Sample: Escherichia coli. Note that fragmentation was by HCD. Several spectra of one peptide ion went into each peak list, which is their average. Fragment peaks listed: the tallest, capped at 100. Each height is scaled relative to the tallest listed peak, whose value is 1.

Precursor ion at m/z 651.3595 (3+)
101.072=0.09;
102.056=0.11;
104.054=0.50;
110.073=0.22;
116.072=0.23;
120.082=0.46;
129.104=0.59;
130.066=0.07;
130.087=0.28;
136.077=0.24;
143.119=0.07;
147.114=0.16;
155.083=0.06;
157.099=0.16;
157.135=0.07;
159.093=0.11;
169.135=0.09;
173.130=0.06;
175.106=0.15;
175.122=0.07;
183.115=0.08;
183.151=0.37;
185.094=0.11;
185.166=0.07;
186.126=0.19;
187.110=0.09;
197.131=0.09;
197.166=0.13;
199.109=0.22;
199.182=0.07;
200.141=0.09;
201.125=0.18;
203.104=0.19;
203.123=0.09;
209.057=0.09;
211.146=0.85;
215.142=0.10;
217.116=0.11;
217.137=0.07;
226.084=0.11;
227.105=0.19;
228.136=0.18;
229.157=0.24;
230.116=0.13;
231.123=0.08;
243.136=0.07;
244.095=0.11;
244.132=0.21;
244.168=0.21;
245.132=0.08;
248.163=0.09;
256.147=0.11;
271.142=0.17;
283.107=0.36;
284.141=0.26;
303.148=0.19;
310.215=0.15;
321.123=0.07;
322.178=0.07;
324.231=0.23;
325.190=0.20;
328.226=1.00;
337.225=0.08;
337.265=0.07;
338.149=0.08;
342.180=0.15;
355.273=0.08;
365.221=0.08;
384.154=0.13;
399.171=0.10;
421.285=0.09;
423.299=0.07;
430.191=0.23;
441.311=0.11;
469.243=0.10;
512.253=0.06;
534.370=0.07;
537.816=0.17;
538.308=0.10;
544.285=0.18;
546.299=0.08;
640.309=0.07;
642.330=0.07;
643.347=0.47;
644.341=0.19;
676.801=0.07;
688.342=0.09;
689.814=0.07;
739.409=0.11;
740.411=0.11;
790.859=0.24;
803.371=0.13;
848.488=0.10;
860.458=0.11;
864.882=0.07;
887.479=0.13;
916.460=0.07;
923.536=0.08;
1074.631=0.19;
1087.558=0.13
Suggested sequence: KLLPWIDGLLDAGEKHF (prob. 90%)
Formula: C93H142N22O24
Monoisotopic mass: 1951.0567 Da
Matched intensity: 11%
Protein match: Fructose-bisphosphate aldolase class 2 (fbaA, P0AB71)
Order taken from the database: K1-L3, P4-G8, A12-K15, H16-F17
Labelled peaks: 303.148 -> y2; 688.342 -> y6; 803.371 -> y7; 916.460 -> y8; 355.273 -> b3; 923.536 -> b8; 337.265 -> b3-H2O; 169.135 -> b3-H2O++; 102.056 -> E immonium; 110.073 -> H immonium; 120.082 -> F immonium; 159.093 -> W immonium